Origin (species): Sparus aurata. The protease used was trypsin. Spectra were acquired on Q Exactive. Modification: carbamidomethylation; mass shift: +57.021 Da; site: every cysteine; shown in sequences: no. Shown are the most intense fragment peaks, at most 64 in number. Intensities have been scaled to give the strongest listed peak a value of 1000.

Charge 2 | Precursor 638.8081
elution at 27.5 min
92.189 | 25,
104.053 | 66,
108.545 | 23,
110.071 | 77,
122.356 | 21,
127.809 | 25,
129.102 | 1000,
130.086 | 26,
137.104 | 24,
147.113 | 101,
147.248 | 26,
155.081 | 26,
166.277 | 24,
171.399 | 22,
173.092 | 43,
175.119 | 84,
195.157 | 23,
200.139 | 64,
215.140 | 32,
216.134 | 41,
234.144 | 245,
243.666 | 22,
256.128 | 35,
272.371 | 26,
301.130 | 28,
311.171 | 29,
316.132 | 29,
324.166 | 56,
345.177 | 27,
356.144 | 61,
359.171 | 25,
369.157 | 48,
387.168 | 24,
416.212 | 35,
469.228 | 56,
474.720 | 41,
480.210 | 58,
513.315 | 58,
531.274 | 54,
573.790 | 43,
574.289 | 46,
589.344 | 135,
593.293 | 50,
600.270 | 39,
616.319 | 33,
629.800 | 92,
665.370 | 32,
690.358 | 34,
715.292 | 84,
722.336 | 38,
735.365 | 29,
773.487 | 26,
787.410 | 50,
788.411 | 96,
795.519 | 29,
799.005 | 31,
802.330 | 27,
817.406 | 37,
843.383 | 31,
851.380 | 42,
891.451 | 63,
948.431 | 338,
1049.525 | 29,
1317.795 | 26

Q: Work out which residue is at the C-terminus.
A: Lysine, i.e. K.

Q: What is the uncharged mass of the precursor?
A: It is 1275.602 Da, since (m/z − 1.00728) × 2 gives that value.

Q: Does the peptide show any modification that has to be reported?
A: No reportable modification.

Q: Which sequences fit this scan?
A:
* EAKPEELMDSK (almost certain)

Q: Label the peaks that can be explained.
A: 104.053 [M immonium], 129.102 [y1-H2O], 130.086 [y1-NH3], 147.113 [y1], 173.092 [a2], 216.134 [y2-H2O], 234.144 [y2], 311.171 [b3-H2O], 356.144 [internal PEE], 469.228 [internal PEEL], 474.720 [y8^2+], 480.210 [y4], 574.289 [y10^2+], 593.293 [y5], 600.270 [internal PEELM], 629.800 [p-H2O^2+], 715.292 [internal PEELMD], 722.336 [y6], 851.380 [y7], 948.431 [y8]

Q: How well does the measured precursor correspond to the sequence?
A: The m/z calculates to 638.8081, so the error is 0.0 ppm.